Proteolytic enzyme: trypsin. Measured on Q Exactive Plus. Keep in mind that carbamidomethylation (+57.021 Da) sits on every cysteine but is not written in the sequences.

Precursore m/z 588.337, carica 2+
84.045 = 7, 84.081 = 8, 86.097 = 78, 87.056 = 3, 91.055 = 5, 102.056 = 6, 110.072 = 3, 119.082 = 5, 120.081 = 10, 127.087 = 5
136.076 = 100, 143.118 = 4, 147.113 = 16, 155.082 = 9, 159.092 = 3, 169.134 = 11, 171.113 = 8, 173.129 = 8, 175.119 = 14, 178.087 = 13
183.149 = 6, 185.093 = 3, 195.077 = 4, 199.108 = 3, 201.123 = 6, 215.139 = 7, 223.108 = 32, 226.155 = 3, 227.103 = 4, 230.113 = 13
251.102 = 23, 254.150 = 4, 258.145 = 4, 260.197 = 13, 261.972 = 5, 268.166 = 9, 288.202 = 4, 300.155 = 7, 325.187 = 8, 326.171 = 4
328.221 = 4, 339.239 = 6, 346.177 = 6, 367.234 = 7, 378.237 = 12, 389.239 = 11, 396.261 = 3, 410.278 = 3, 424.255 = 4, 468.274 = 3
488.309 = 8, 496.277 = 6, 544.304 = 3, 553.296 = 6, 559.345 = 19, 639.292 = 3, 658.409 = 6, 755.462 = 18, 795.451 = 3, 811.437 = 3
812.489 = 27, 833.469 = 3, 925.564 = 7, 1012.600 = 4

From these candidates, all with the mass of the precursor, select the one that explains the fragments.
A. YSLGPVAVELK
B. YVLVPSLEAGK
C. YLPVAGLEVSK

Option: A; peptide: YSLGPVAVELK. Matched b and y ions per candidate: 12 for A, 2 for B and 3 for C.

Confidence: 99%
Annotation:
immonium Y 136.076
immonium L/I 86.097
a2 223.108
y8 812.489
b2 251.102
y5 559.345
y7 755.462
y1 147.113
y2 260.197
y7(2+) 378.237
y3 389.239
int. LGP 268.166
int. GP 155.082
immonium K-NH3 84.081
int. LG 171.113
int. SL-CO 173.129
int. GPVA 325.187
y4 488.309
int. LGPV 367.234
y9 925.564
int. AVE 300.155
immonium E-H2O 84.045
int. PVAVE 496.277
int. SL 201.123
y6 658.409
b3-H2O 346.177
immonium E 102.056
int. GP-CO 127.087
y10 1012.600
int. GPV 254.150
int. LG-CO 143.118
int. SLG 258.145
y8-NH3 795.451